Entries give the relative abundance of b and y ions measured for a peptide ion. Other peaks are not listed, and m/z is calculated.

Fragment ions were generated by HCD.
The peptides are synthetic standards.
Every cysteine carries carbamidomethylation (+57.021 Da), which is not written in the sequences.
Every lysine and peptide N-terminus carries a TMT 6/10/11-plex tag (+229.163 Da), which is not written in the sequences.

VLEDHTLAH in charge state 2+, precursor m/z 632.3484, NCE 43
156.077/74 "y1"
227.114/14 "y2"
329.239/17 "b1"
340.198/3 "y3"
412.229/15 "b5^2"
441.246/2 "y4"
442.323/11 "b2"
462.753/7 "b6^2"
571.365/15 "b3"
686.392/100 "b4"
823.451/11 "b5"
924.499/5 "b6"
1037.583/1 "b7"

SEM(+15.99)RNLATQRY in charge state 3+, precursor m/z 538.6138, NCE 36
182.081/11 "y1"
317.202/11 "b1"
446.245/100 "b2"
466.241/11 "y3"
511.281/44 "y8^2"
524.276/33 "b7^2"
567.289/67 "y4"
574.800/33 "b8^2"
584.798/22 "y9^2"
638.326/78 "y5"
751.410/33 "y6"
865.453/44 "y7"

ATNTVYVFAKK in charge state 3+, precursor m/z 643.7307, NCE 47
301.207/75 "b1"
367.270/2 "y2^2"
376.276/71 "y1"
402.255/44 "b2"
402.789/6 "y3^2"
476.323/8 "y4^2"
516.298/72 "b3"
525.857/3 "y5^2"
607.389/5 "y6^2"
617.346/100 "b4"
656.923/2 "y7^2"
716.414/62 "b5"
733.534/13 "y2"
764.469/2 "y9^2"
804.571/14 "y3"
879.477/36 "b6"
951.639/16 "y4"
978.546/12 "b7"
1050.708/7 "y5"
1125.614/5 "b8"
1213.771/5 "y6"
1312.839/2 "y7"

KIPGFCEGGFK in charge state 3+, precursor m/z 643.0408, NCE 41
262.176/1 "y2^2"
294.218/86 "b1^2"
350.760/45 "b2^2"
376.276/61 "y1"
399.286/3 "b3^2"
427.797/36 "b4^2"
501.331/14 "b5^2"
523.344/23 "y2"
580.366/25 "y3"
581.346/21 "b6^2"
587.428/100 "b1"
614.305/5 "y9^2"
637.387/76 "y4"
645.868/8 "b7^2"
674.378/9 "b8^2"
700.512/33 "b2"
702.889/8 "b9^2"
766.430/27 "y5"
776.423/2 "b10^2"
854.586/8 "b4"
926.460/22 "y6"
1001.655/5 "b5"
1130.550/9 "y8"
1227.603/31 "y9"
1340.687/4 "y10"

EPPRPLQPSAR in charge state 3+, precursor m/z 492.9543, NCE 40
175.119/57 "y1"
215.624/3 "y4^2"
246.156/6 "y2"
333.188/5 "y3"
355.213/24 "b4^2"
359.213/82 "b1"
384.722/3 "y7^2"
403.740/3 "b5^2"
430.241/50 "y4"
456.266/37 "b2"
460.282/20 "b6^2"
462.772/5 "y8^2"
511.299/9 "y9^2"
524.311/34 "b7^2"
558.299/16 "y5"
559.825/100 "y10^2"
572.837/2 "b8^2"
616.353/13 "b9^2"
651.872/7 "b10^2"
671.383/13 "y6"
768.436/79 "y7"
919.556/1 "b6"
1047.615/2 "b7"
1118.643/3 "y10"

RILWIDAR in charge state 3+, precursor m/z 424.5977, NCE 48
175.119/41 "y1"
193.639/22 "b1^2"
246.156/100 "y2"
250.181/4 "b2^2"
306.723/5 "b3^2"
361.183/10 "y3"
386.271/18 "b1"
399.763/6 "b4^2"
474.267/4 "y4"
499.355/2 "b2"
513.819/2 "b6^2"
612.439/4 "b3"
660.346/3 "y5"
773.430/1 "y6"
798.519/2 "b4"

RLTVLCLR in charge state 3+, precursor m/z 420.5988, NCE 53
175.119/100 "y1"
193.639/42 "b1^2"
250.181/5 "b2^2"
288.203/21 "y2"
300.705/30 "b3^2"
350.239/11 "b4^2"
386.271/12 "b1"
406.781/4 "b5^2"
448.234/23 "y3"
499.355/2 "b2"
561.318/15 "y4"
600.403/8 "b3"
660.386/4 "y5"
699.471/4 "b4"
761.434/2 "y6"

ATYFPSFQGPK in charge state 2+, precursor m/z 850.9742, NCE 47
301.207/79 "b1"
376.276/20 "y1"
402.255/100 "b2"
473.328/25 "y2"
530.350/24 "y3"
565.318/40 "b3"
658.409/3 "y4"
712.387/15 "b4"
805.477/2 "y5"
809.440/1 "b5"
892.509/1 "y6"
896.472/2 "b6"
989.562/2 "y7"